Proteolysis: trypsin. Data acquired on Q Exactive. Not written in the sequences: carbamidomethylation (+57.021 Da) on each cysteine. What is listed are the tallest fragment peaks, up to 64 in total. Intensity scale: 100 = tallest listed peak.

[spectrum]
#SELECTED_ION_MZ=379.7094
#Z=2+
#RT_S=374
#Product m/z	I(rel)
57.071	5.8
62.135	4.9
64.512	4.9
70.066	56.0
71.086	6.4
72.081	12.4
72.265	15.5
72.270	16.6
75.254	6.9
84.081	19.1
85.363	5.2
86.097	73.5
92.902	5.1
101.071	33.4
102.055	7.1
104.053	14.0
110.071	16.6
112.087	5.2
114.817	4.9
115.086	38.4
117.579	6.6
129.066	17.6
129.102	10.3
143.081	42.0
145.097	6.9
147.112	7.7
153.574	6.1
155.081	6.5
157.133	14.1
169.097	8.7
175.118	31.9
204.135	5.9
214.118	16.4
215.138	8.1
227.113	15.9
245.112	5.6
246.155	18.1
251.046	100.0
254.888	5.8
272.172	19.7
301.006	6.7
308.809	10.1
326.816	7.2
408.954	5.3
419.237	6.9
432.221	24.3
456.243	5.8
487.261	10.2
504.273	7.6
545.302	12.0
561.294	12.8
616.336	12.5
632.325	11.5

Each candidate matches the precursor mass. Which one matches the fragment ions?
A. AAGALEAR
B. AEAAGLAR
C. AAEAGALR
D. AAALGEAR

D - AAALGEAR.

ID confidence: 0.99
Peaks accounted for: 86.097: immonium L/I | 102.055: immonium E | 112.087: immonium R-NH3 | 115.086: a2 | 143.081: b2 | 175.118: y1 | 214.118: b3 | 246.155: y2 | 432.221: y4 | 545.302: y5 | 616.336: y6